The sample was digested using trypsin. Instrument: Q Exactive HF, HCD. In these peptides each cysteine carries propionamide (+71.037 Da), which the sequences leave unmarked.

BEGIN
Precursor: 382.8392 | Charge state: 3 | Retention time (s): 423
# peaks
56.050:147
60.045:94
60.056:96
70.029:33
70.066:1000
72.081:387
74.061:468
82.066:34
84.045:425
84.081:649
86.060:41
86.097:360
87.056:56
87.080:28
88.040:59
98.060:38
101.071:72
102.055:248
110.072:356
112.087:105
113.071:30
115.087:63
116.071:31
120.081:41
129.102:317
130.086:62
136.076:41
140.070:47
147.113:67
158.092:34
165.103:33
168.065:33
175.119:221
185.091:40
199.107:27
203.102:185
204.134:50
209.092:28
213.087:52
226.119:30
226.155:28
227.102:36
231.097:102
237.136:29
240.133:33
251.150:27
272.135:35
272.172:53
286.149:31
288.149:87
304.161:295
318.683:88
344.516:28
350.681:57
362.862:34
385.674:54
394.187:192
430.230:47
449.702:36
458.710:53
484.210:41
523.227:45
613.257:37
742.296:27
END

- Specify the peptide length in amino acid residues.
  9 amino acid residues.

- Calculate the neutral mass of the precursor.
  In daltons, 1145.496, from (m/z − 1.00728) × 3.

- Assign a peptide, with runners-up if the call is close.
  TEEPDRDER (99%)

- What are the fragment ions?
    70.066 immonium P
  74.061 a(1)
  84.045 immonium E-H2O
  304.161 y(2)
  102.055 immonium E
  175.119 y(1)
  394.187 y(6) 2+
  203.102 a(2)
  112.087 immonium R-NH3
  231.097 b(2)
  288.149 y(4) 2+
  88.040 immonium D
  385.674 y(6)-NH3 2+
  458.710 y(7) 2+
  213.087 b(2)-H2O
  523.227 y(8) 2+
  613.257 int. PDRDE
  449.702 y(7)-H2O 2+
  158.092 y(1)-NH3
  286.149 y(2)-H2O

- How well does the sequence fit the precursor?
  Calc. m/z 382.8389, error +0.8 ppm.

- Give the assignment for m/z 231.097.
  That's b(2) at m/z 231.097, in other words the first 2 residues (TE), charge 1+.

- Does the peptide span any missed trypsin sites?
  Yes; the enzyme missed 1, after R6.

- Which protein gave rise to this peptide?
  Luc7-like protein 3 (LUC7L3, O95232), residues 238 to 246.